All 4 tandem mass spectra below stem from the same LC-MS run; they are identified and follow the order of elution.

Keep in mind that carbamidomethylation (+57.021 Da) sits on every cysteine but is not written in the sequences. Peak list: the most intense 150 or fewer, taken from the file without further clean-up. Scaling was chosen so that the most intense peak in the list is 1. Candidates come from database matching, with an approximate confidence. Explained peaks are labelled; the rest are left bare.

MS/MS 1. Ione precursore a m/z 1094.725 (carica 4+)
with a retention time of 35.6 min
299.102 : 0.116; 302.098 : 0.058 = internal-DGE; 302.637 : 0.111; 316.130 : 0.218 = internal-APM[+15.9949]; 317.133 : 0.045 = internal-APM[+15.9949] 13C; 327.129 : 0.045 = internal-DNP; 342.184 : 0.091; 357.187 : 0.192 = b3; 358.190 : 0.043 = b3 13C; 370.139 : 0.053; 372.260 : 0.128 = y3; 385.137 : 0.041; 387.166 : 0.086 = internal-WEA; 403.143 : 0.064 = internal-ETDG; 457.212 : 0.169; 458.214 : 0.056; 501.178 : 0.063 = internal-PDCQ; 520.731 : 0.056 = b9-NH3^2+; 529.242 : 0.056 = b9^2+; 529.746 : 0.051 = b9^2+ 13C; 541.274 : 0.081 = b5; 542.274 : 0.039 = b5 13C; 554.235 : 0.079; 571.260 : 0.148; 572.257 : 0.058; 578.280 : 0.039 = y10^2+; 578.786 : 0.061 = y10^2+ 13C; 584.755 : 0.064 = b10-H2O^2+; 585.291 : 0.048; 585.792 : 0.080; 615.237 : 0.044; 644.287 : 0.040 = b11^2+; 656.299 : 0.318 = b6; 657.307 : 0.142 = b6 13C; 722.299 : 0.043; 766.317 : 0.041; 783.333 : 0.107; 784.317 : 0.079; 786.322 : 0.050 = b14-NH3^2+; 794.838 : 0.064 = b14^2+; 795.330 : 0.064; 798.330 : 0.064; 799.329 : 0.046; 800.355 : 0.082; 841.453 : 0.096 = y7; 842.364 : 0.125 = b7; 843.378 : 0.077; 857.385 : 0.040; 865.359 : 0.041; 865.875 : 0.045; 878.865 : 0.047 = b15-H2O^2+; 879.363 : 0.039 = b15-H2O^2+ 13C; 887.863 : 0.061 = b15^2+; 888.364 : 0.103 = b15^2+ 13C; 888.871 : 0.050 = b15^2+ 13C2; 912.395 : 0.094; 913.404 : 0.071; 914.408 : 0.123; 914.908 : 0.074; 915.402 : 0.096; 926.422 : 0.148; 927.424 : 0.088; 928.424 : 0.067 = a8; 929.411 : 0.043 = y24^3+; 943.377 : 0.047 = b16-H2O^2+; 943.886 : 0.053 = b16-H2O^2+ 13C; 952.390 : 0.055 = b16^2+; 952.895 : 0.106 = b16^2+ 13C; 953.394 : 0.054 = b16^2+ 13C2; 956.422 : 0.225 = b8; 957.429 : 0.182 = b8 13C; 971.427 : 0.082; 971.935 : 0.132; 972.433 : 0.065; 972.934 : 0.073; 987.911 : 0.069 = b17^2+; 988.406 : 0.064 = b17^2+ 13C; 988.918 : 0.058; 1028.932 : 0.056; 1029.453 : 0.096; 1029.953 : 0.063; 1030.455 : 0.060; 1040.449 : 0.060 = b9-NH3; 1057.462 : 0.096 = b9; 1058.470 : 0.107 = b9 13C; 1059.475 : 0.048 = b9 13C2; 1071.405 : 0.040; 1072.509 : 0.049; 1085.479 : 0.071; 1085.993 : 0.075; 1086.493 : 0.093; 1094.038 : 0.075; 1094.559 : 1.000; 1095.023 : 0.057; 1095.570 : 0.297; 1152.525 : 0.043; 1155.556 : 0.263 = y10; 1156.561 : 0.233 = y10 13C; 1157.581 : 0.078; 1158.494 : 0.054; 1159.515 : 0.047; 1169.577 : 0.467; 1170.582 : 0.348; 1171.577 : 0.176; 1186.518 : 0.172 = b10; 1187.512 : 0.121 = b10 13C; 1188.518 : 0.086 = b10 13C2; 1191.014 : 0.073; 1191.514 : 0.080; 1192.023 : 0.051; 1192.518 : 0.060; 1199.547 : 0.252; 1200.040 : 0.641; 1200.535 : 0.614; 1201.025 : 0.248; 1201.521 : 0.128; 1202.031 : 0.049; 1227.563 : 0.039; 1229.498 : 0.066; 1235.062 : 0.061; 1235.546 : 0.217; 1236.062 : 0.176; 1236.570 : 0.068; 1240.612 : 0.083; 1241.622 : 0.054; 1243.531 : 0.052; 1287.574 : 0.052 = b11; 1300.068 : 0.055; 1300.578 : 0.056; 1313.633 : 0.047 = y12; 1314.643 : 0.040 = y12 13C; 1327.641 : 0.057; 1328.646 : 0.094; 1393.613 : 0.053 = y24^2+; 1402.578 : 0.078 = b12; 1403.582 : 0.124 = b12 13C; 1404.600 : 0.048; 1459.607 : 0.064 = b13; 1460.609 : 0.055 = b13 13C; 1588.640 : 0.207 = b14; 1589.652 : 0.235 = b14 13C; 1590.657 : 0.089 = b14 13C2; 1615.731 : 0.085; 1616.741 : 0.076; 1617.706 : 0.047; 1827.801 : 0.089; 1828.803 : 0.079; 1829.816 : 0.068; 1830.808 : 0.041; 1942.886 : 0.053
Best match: AERPSDWNTETDGEWEAPM[+15.9949]IDNPDCQSAPGCGPWEKPK with an M+2 precursor [85%]; or other [15%]
Elemental formula: C185H269N51O67S3 | Calculated mass: 4372.8372 Da | Precursor neutral mass: 4374.871 Da (M+2 peak) | Order not fixed by the main ion series: A1-R3, P4-S5, P18-Q26, S27-A28, P29-C31, G32-E35, K36-K38

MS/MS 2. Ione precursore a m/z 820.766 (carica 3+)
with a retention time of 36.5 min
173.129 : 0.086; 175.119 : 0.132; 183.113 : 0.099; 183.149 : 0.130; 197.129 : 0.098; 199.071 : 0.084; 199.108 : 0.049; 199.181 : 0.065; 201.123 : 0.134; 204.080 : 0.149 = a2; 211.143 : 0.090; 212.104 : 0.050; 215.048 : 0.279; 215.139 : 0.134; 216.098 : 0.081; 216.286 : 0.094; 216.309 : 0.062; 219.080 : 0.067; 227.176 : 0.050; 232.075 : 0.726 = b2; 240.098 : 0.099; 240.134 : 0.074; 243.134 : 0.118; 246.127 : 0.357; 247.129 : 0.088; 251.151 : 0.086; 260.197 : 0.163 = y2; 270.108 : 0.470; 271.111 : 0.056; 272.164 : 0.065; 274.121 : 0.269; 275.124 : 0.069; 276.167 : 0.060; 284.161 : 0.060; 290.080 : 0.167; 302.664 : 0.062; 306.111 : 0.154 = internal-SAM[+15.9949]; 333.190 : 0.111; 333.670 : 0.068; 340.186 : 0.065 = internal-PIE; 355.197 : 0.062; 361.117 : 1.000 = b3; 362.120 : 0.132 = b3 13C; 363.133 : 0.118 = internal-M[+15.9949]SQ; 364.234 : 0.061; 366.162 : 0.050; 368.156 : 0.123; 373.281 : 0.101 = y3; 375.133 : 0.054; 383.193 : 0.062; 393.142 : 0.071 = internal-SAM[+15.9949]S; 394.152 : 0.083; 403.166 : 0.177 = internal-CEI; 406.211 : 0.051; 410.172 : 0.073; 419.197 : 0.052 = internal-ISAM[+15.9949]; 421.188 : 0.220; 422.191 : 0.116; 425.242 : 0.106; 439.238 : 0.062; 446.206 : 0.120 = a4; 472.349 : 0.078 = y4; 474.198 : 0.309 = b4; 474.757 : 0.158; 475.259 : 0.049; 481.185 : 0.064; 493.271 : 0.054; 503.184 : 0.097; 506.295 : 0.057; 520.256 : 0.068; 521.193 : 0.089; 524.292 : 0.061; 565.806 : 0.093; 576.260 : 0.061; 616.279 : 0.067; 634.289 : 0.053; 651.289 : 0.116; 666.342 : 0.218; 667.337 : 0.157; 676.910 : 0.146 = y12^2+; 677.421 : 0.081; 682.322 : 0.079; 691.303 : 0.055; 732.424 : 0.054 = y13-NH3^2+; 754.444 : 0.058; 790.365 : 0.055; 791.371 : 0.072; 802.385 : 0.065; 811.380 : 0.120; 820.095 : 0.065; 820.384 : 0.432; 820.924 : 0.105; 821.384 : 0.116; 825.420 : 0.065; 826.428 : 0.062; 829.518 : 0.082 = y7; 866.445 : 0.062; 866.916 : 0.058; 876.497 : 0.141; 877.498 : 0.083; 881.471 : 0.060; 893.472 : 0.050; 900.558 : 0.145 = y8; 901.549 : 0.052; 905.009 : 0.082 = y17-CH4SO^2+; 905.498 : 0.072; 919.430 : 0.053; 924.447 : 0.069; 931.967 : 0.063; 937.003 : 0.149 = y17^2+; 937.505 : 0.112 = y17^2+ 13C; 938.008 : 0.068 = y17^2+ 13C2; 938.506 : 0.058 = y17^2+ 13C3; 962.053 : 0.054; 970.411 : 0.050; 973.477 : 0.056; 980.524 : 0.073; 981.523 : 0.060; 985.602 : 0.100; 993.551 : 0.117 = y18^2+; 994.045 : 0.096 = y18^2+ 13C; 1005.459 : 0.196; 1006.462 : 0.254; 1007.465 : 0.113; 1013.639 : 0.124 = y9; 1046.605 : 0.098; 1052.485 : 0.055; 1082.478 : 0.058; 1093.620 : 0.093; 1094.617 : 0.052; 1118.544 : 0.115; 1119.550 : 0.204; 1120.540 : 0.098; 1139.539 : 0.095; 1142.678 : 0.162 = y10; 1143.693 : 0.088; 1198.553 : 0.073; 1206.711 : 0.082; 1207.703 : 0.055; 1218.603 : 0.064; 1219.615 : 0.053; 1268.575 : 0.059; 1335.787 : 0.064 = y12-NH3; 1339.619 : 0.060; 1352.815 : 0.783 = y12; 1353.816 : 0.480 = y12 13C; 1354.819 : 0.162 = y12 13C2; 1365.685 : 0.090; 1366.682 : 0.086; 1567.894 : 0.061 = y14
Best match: ACEIISAM[+15.9949]SQPIELANKDVLLK with an M+1 precursor [99%]
Elemental formula: C106H183N27O35S2 | Calculated mass: 2458.2811 Da | Precursor neutral mass: 2459.276 Da (M+1 peak) | Order not fixed by the main ion series: A1-C2, S6-M8, S9-Q10, P11-I12, N16-D18, L21-K22

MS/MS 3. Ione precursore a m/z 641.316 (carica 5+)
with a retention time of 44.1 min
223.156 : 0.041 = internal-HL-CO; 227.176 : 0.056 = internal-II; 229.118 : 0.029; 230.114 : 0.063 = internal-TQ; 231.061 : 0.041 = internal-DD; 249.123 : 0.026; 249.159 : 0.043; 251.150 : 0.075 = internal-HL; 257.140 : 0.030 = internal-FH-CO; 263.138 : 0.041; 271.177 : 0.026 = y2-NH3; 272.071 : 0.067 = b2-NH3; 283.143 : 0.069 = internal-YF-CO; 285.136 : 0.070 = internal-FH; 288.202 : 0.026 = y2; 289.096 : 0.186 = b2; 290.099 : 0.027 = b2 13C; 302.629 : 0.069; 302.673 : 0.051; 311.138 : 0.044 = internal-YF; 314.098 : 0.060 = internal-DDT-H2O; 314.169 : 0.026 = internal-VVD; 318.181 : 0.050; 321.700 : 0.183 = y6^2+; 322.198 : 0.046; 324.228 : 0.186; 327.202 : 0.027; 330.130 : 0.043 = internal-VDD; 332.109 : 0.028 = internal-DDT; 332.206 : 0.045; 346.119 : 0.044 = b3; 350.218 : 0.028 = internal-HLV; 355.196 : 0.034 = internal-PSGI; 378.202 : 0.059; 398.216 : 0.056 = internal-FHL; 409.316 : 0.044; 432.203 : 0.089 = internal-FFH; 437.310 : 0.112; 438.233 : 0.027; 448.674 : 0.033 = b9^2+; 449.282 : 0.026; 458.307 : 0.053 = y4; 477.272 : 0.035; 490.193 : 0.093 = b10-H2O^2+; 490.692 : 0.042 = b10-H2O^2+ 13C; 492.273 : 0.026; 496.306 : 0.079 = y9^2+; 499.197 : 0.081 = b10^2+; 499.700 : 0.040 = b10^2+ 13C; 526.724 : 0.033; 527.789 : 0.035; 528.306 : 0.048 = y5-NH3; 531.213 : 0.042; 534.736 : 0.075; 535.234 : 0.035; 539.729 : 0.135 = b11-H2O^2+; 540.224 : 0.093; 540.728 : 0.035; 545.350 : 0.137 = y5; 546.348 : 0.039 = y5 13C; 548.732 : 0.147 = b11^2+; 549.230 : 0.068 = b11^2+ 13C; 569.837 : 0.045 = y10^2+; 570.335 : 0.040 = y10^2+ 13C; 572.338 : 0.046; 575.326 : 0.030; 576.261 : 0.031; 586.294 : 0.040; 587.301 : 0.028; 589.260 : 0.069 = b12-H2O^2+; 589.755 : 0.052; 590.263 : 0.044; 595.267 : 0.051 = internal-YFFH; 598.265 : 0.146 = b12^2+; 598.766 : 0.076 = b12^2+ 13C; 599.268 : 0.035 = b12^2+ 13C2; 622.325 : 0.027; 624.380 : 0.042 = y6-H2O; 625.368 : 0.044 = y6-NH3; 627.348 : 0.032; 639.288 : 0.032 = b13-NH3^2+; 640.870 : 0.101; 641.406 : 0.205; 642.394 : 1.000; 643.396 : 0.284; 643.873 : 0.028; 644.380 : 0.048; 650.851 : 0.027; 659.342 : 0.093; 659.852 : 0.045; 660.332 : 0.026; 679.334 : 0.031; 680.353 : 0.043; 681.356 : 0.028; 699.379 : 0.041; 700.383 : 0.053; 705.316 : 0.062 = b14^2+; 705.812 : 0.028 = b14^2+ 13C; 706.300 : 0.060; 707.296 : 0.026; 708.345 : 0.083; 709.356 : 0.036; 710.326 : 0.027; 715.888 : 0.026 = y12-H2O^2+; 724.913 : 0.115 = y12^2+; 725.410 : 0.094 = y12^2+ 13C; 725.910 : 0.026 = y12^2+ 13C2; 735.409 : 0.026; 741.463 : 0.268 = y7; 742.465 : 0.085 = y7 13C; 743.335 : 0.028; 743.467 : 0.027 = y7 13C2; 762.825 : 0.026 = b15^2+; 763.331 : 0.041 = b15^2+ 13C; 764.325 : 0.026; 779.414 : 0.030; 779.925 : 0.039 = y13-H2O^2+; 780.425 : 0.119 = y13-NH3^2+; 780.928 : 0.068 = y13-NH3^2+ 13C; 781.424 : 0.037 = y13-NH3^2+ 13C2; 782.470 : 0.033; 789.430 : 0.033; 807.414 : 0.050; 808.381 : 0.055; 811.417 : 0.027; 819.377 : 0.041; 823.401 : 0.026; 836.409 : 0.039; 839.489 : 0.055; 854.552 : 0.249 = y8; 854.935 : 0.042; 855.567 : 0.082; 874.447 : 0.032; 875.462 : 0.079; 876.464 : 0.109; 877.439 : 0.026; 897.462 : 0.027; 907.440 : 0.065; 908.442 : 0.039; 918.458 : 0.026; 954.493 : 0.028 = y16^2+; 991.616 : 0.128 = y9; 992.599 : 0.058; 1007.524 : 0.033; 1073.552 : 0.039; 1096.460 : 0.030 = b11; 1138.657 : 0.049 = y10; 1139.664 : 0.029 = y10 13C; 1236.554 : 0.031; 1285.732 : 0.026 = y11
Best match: CQGGNNAGHTVVVDDTQYFFHLVPSGIIR with an M+1 precursor [95%]
Elemental formula: C141H213N41O43S | Calculated mass: 3200.5462 Da | Precursor neutral mass: 3201.544 Da (M+1 peak) | Order not fixed by the main ion series: C1-Q2, G4-H9, T16-Q17, G26-I27, I28-R29

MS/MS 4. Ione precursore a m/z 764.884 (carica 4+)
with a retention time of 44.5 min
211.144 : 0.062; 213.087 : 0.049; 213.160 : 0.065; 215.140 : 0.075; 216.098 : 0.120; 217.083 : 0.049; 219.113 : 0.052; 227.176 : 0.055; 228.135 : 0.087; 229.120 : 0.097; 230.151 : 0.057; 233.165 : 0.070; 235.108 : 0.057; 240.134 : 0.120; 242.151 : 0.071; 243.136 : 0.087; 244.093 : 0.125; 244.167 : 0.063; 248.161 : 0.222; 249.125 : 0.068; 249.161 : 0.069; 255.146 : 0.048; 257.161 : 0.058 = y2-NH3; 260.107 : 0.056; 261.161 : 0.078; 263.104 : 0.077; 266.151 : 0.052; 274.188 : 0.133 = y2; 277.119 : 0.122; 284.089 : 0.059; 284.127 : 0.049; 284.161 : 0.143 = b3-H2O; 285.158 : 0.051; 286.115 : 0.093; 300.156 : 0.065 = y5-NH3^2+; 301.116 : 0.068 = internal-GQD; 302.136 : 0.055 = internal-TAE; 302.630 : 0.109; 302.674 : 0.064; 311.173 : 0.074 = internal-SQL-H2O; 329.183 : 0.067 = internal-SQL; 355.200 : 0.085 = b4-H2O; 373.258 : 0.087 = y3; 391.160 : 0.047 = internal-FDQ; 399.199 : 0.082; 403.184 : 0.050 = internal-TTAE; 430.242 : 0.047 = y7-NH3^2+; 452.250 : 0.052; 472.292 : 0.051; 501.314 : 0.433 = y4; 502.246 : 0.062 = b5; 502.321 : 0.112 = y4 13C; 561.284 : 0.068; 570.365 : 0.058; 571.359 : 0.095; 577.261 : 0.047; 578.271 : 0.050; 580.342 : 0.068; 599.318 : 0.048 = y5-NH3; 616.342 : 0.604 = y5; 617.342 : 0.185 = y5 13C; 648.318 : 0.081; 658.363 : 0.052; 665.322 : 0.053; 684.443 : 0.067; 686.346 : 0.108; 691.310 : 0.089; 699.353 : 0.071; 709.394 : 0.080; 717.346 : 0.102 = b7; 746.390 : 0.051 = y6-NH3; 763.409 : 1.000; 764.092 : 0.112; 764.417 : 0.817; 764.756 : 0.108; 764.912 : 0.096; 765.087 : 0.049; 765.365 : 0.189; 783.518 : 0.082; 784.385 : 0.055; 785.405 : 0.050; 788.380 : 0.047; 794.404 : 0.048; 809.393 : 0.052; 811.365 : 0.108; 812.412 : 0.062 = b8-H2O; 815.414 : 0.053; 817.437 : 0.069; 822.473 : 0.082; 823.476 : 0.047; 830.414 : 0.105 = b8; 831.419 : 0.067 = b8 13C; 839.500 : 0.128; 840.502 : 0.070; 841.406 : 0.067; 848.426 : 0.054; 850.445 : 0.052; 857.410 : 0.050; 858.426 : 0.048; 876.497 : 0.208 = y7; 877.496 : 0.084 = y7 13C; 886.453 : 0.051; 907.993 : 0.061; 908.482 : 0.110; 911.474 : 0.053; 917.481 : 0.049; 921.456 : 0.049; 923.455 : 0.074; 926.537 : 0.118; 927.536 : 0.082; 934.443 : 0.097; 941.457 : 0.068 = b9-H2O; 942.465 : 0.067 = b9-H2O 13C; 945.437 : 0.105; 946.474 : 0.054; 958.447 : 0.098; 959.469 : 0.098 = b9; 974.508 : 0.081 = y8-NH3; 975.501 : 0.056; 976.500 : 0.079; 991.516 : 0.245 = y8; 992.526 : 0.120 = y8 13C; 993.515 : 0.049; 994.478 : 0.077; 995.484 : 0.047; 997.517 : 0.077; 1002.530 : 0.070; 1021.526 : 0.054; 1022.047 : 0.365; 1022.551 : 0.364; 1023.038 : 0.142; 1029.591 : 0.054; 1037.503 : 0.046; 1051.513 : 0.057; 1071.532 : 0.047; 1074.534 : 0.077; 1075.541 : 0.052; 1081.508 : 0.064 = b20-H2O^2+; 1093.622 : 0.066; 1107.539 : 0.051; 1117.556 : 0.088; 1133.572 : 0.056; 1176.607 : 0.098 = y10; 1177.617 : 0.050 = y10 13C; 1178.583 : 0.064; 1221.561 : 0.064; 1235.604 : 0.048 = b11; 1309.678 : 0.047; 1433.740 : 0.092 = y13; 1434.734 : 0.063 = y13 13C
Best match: VTTAESQLEFEMQKGSLGQDLFDQVVR with an M+1 precursor [90%]
Elemental formula: C132H211N35O46S | Calculated mass: 3054.4968 Da | Precursor neutral mass: 3055.507 Da (M+1 peak) | Order not fixed by the main ion series: V1-E5, S6-Q7, F10-E11, M12-K14, G15-L17, G18-Q19, L21-F22, V26-R27

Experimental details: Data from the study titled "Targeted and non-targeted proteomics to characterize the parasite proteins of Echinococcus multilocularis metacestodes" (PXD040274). The sample under study is from Echinococcus multilocularis. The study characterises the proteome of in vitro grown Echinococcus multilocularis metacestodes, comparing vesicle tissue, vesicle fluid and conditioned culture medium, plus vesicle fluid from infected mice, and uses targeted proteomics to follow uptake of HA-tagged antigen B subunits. Conditions of this sample: material: metacestode vesicle tissue; method: nanoLC C18, Q Exactive, data-dependent label-free. Protein digestion was performed with trypsin. Which fragmentation method? HCD.